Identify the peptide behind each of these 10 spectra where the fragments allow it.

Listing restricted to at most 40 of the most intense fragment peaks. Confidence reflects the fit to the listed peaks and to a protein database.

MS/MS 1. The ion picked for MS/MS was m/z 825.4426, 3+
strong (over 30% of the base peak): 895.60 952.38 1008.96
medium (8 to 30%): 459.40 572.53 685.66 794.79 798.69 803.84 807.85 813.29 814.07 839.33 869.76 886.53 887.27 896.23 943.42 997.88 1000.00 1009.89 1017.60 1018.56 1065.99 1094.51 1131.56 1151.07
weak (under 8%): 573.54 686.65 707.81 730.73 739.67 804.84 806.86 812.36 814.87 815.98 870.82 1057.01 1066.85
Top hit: HAGGPWELGLTETQQALLLNGLR
Confidence: 99%
Could also be: none
Marked peaks:
b19++ 1008.96
b18++ 952.38
b17++ 895.60
b20++ 1065.99
y5 572.53
y6 685.66
b22++ 1151.07
y4 459.40
b15++ 803.84
y15++ 814.07
y7 798.69
b16++ 839.33
y8 869.76
b21++ 1094.51
y9 997.88
b15-H2O++ 794.79
y6 isotope 686.65
b14++ 739.67
b14-H2O++ 730.73
y5 isotope 573.54

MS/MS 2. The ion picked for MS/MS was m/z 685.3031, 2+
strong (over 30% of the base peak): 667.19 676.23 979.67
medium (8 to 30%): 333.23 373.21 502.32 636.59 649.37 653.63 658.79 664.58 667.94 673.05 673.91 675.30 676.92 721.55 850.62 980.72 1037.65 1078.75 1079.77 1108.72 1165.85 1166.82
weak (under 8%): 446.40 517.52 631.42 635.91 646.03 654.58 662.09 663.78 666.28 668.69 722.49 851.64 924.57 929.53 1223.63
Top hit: GM(+15.99)SVEEGM(+15.99)ALADK
Confidence: 99%
Could also be: none
Marked peaks:
parent-H2O++ 676.23
y9 979.67
y8 850.62
y7 721.55
y9 isotope 980.72
b10 1037.65
y11 1165.85
y11 isotope 1166.82
b6 649.37
b11 1108.72
y10 1078.75
y6 664.58
b5-H2O 502.32
y10 isotope 1079.77
y7 isotope 722.49
y5 517.52
y8 isotope 851.64
y4 446.40
b12 1223.63
b9 924.57
b6-H2O 631.42

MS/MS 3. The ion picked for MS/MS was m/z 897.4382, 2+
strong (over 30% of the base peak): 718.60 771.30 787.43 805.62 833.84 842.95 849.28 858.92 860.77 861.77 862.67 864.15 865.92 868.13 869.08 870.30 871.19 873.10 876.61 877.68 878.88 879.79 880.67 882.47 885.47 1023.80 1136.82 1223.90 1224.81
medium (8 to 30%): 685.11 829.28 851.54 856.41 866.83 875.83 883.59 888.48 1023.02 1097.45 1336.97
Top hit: GAANGSLSIM(+15.99)ASGTNEGLK
Confidence: 99%
Could also be: none
Marked peaks:
y10 1023.80
y12 1223.90
y9 876.61
y17++ 833.84
y8 805.62
y11 1136.82
y7 718.60
y12 isotope 1224.81
parent-H2O++ 888.48
y13 1336.97

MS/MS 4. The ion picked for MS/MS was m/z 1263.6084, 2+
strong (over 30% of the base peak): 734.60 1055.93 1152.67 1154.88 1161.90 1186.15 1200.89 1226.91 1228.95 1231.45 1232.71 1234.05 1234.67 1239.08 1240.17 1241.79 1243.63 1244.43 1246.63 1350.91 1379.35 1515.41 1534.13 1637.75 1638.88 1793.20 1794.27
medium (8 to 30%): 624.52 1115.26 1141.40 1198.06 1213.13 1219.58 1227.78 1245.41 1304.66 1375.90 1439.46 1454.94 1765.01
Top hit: LVVDEATNDDNSVVALHPETMEK
Confidence: 60%
Could also be: none
Marked peaks:
y6 734.60
b17 1793.20
b17 isotope 1794.27
y10 1154.88
y9 1055.93
a17 1765.01
y13 1454.94

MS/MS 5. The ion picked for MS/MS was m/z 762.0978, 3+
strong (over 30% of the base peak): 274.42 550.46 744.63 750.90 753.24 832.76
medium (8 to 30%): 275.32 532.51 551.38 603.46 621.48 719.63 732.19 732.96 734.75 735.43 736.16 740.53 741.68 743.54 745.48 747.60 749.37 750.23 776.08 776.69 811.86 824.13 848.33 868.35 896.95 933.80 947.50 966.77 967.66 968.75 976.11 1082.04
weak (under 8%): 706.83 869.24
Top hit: LSNDQIIALLQDLLLAGTGTSK
Confidence: 90%
Could also be: none
Marked peaks:
y6 550.46
y15++ 750.90
b15++ 832.76
b16++ 868.35
y7 621.48
b19-H2O++ 966.77
b9 968.75
y8 734.75
y7-H2O 603.46
b17++ 896.95
b14++ 776.08
y6 isotope 551.38
b13++ 719.63
b18++ 947.50
y14-H2O++ 706.83

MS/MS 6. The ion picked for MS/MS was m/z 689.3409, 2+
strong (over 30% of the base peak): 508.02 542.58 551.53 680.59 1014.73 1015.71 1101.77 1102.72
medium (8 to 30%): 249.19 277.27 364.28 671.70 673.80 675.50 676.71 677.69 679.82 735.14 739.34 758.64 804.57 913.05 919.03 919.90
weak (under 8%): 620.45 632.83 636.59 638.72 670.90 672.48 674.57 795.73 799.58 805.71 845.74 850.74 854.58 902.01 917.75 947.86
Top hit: LYSPLEM(+15.99)FFSK
Confidence: 99%
Could also be: none
Marked peaks:
y8 1014.73
y9 1101.77
parent-H2O++ 680.59
y9++ 551.53
y9-H2O++ 542.58
y9 isotope 1102.72
y8 isotope 1015.71
y8++ 508.02
b3 364.28
y6 804.57
a2 249.19
b2 277.27
y5 675.50
y10++ 632.83
y7 917.75
y6 isotope 805.71
b7 850.74

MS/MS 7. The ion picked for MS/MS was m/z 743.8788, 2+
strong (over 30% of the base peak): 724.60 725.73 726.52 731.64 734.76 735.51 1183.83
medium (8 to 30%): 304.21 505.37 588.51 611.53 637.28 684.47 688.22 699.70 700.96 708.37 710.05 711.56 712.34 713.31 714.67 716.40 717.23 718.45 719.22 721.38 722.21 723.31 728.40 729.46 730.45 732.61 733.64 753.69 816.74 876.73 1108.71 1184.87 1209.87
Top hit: RPLEDAVSTVDER
Confidence: 60%
Could also be: none
Marked peaks:
parent-H2O++ 734.76
b11 1183.83
b11 isotope 1184.87
b5 611.53
y8 876.73
y2 304.21

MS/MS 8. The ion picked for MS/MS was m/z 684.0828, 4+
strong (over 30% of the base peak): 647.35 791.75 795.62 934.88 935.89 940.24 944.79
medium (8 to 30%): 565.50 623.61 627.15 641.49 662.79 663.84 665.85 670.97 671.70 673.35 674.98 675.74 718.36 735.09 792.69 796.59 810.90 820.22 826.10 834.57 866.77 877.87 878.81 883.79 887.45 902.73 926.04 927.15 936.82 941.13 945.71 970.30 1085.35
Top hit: DKDGLM(+15.99)GIDGISHLLGDNADDFLASK
Confidence: 90%
Could also be: none
Marked peaks:
b19+++ 647.35
y7 795.62
b15++ 791.75
b18++ 934.88
y18++ 944.79
y7 isotope 796.59
b14++ 735.09
b19++ 970.30
y5 565.50
b21++ 1085.35
b16++ 820.22

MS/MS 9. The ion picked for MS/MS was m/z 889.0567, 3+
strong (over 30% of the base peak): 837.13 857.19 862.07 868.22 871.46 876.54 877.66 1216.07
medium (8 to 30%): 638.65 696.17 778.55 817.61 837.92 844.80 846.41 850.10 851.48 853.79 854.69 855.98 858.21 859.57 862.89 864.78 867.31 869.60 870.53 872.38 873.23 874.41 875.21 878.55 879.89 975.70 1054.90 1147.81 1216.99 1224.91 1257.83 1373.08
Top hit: EPIAM(+15.99)ETDKEDDKGDVPMEEGDAK
Confidence: 90%
Could also be: none
Marked peaks:
y8 876.54
b15-H2O++ 837.13
y8 isotope 877.66
y13++ or b12++ 696.17
y9 975.70
y11 1147.81
b22++ 1224.91
y12++ or b11++ 638.65
b11-H2O or y12-H2O 1257.83
y19++ 1054.90
y8-NH3 859.57

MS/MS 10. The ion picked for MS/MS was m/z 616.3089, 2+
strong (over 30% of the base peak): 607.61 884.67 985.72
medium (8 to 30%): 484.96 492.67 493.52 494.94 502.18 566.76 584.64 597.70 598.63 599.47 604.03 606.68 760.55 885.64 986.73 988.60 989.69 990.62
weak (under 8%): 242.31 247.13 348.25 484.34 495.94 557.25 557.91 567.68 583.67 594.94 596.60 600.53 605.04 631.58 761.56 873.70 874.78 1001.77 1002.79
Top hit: VM(+15.99)TPQQQIDR
Confidence: 90%
Could also be: none
Marked peaks:
parent-H2O++ 607.61
y7 884.67
y8 985.72
y8++ 493.52
y8 isotope 986.73
y7 isotope 885.64
b3 348.25
b2 247.13

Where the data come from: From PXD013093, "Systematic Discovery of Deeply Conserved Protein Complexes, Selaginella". The specimen is from Selaginella moellendorffii. Co-fractionation mass spectrometry of a native protein extract from the spike moss Selaginella moellendorffii to discover conserved protein complexes. One extract from green tissue was separated by size exclusion chromatography and by a triple-column ion exchange series, and each fraction was analysed by LC-MS/MS. The protein sample was treated with trypsin for digestion. Instrument for these spectra: Orbitrap Fusion Lumos. Low-resolution MS/MS; allow 0.5 m/z on fragment masses.